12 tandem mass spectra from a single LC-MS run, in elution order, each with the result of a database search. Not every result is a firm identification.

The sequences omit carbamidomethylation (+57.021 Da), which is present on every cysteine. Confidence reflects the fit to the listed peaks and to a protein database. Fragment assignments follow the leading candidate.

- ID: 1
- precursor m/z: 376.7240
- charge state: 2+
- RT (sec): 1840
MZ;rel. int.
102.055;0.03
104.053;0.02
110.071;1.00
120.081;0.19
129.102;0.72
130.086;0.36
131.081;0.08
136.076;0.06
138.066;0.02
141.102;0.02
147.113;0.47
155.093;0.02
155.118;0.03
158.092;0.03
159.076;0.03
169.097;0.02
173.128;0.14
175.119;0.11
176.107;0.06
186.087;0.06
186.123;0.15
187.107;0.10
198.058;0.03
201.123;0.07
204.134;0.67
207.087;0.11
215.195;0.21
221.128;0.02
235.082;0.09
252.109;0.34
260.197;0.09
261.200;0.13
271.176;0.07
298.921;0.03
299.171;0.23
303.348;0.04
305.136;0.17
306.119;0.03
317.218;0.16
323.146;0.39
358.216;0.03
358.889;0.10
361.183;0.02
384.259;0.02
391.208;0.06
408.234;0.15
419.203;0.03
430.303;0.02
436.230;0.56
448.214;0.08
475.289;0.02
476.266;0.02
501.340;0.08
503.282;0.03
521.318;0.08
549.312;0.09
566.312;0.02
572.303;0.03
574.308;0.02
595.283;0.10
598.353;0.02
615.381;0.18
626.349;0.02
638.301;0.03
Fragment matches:
110.071 imm(H)
129.102 y1-H2O
130.086 y1-NH3
147.113 y1
158.092 int(NA-CO)
186.087 int(NA)
186.123 y2-H2O
187.107 y2-NH3
204.134 y2
235.082 b2-NH3
252.109 b2
299.171 int(NAL)
305.136 b3-H2O
306.119 b3-NH3
317.218 y3
323.146 b3
408.234 a4
419.203 b4-NH3
430.303 y4
436.230 b4
501.340 y5
521.318 a5
549.312 b5
598.353 y6-NH3
615.381 y6
Sequence: HNALIGK
Probability: 95%
Not ruled out: none close
Matched intensity: 73%

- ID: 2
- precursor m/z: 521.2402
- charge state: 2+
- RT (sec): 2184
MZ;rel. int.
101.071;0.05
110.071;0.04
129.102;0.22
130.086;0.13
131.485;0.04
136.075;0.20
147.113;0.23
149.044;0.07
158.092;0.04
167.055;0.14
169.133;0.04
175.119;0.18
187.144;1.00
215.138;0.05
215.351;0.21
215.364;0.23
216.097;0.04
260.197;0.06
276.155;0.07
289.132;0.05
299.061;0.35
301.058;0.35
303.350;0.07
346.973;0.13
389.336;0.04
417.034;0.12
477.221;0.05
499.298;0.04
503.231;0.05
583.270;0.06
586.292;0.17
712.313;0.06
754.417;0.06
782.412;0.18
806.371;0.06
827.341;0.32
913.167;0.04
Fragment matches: no assignments
Sequence: unknown

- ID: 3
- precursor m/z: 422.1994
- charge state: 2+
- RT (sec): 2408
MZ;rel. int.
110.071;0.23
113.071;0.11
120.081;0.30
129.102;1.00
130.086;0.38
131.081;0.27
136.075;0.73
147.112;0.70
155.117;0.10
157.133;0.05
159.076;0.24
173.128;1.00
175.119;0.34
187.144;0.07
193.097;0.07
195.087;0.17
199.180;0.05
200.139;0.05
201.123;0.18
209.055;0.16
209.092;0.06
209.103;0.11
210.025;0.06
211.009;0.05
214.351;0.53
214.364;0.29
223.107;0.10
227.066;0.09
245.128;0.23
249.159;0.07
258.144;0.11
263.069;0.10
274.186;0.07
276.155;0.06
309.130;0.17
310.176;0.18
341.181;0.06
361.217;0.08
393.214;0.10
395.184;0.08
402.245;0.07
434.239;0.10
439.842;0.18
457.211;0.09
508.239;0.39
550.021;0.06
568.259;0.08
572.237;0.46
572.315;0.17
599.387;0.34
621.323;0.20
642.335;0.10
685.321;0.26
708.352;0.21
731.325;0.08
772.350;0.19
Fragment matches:
129.102 y1-H2O
130.086 y1-NH3
131.081 a2
136.075 imm(Y)
147.112 y1
159.076 b2
310.176 y2
393.214 y3-CH4SO
457.211 y3
508.239 y4-CH4SO
572.237 y4
621.323 y5-CH4SO
685.321 y5
708.352 y6-CH4SO
772.350 y6
Sequence: ASIDM(ox)YK
Probability: 98%
Not ruled out: none close
Matched intensity: 46%

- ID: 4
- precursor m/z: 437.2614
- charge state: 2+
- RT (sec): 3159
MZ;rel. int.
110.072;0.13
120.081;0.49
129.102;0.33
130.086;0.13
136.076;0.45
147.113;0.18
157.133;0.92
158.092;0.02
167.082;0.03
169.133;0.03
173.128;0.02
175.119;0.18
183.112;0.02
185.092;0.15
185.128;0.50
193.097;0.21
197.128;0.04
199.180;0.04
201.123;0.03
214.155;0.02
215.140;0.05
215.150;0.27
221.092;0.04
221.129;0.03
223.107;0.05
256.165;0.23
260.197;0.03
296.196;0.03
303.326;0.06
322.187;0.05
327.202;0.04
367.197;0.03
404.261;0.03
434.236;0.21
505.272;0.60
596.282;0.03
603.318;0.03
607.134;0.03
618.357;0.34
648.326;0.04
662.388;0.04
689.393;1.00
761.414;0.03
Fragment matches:
157.133 a2
158.092 y1-NH3
175.119 y1
185.128 b2
256.165 b3
434.236 y4
505.272 y5
618.357 y6
689.393 y7
Sequence: AIALASATR
Probability: 85%
Not ruled out: none close
Matched intensity: 56%

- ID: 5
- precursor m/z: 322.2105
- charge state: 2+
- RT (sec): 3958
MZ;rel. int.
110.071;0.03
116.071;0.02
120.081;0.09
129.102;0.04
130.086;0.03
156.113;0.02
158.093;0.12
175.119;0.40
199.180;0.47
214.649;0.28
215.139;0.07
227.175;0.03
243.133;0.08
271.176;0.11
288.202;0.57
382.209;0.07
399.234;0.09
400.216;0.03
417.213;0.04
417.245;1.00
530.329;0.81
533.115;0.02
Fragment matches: no assignments
Sequence: none found

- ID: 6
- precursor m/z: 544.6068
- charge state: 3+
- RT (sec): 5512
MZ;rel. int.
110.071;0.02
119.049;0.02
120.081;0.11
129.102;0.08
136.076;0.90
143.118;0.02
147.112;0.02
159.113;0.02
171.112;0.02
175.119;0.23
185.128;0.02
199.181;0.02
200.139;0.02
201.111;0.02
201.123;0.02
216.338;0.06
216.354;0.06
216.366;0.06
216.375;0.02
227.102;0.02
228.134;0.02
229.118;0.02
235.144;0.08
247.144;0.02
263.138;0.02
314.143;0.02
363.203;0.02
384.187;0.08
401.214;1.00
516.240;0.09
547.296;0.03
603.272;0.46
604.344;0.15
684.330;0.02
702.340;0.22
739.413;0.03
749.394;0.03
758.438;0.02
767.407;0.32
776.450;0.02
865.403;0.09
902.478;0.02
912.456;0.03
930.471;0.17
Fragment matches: no assignments
Sequence: no peptide assigned

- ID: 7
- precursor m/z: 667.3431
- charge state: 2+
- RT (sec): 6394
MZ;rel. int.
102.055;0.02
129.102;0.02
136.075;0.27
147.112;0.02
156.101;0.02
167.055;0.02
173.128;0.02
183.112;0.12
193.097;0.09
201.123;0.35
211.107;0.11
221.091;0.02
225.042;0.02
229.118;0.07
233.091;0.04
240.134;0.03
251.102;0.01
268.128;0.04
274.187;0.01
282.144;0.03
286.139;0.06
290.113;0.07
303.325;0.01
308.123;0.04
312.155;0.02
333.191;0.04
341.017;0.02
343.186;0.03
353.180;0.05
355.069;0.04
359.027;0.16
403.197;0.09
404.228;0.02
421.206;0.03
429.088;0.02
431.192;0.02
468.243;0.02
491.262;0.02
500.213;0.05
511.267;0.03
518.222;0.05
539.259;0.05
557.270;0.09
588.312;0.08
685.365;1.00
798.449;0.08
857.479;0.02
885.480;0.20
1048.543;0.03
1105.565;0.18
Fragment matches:
129.102 y1-H2O
136.075 imm(Y)
147.112 y1
193.097 int(GY-CO)
221.091 int(GY)
282.144 int(PPS)
333.191 y2
343.186 y6²⁺
353.180 int(PPSA)
404.228 y3
421.206 int(VGYT)
491.262 y4
518.222 b5-H2O
539.259 int(PPSAW)
588.312 y5
685.365 y6
798.449 y7
Sequence: DVGYTLPPSAWK
Probability: 98%
Not ruled out: none close
Matched intensity: 48%

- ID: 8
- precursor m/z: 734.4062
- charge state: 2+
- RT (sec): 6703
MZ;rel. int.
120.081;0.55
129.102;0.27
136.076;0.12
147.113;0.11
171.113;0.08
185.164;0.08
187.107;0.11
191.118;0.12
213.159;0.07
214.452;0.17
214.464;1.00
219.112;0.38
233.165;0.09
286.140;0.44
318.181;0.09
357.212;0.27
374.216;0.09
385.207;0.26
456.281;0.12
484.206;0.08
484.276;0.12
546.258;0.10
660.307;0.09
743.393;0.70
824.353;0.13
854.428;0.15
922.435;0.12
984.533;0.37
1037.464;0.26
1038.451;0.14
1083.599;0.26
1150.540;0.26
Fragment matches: no assignments
Sequence: unassigned

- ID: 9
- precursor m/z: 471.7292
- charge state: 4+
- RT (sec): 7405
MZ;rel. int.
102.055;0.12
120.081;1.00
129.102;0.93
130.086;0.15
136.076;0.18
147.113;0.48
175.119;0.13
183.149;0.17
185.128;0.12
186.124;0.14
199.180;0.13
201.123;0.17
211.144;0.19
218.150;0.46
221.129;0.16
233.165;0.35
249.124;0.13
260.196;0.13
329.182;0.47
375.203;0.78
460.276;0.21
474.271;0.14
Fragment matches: no assignments
Sequence: not identified

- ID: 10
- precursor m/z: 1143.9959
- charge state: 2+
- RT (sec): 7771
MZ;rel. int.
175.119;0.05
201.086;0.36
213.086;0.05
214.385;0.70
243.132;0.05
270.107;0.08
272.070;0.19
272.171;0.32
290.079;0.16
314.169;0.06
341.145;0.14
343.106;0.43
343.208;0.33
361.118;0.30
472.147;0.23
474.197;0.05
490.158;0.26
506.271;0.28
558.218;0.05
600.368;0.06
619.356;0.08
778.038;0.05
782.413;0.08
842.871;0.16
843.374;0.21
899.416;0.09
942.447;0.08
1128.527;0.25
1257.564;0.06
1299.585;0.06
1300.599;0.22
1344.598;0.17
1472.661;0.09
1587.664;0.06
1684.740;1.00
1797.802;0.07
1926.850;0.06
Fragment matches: no assignments
Sequence: unidentified

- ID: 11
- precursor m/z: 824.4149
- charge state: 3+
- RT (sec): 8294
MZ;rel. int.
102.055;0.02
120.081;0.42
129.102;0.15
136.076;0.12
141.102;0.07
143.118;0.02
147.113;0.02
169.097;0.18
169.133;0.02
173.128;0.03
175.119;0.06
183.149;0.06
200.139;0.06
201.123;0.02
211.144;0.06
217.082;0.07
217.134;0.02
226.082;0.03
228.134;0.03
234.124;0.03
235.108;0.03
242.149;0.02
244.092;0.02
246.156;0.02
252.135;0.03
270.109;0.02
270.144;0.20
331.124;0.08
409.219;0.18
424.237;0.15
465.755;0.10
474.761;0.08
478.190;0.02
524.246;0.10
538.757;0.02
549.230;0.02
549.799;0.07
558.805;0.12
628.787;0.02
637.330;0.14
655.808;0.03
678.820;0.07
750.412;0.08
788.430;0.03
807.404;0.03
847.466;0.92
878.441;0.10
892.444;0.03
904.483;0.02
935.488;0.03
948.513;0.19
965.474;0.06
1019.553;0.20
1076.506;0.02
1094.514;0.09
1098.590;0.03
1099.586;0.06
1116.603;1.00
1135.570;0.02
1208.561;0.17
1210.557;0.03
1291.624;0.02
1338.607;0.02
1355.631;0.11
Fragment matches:
102.055 imm(E)
120.081 imm(F)
136.076 imm(Y)
175.119 y1
211.144 b2-NH3
226.082 int(EN-H2O)
235.108 int(YA)
244.092 int(EN)
246.156 y2
409.219 y3
424.237 y7²⁺
465.755 y8-H2O²⁺
474.761 y8²⁺
524.246 y4
637.330 y5
750.412 y6
807.404 b7
847.466 y7
878.441 b8
948.513 y8
Sequence: VKGLM(ox)DFAAENFPSTPLLDYAR
Probability: 90%
Not ruled out: none close
Matched intensity: 45%

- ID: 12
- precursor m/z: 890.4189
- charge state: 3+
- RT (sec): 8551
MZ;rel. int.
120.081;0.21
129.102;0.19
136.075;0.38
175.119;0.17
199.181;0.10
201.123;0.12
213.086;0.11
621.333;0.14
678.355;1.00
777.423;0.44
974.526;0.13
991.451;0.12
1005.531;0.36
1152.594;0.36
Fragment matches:
120.081 imm(F)
136.075 imm(Y)
175.119 y1
621.333 y5
678.355 y6
777.423 y7
1005.531 y9
1152.594 y10
Sequence: FKDGGYMVASETCAFDLVGAEFVR
Probability: 90%
Not ruled out: none close
Matched intensity: 80%

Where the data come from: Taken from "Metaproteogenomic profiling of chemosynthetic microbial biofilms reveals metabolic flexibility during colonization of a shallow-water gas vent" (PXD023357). Sample conditions: organism: microbial mat metagenome (Epsilon- and Gammaproteobacteria); material: filamentous microbial biofilm; setting: shallow-water marine gas vent, about 3 m depth; extract: total protein, Laemmli buffer and urea, in-gel trypsin digest; method: label-free nanoLC-MS/MS, C18, Q Exactive HF, data-dependent acquisition. enzyme=trypsin.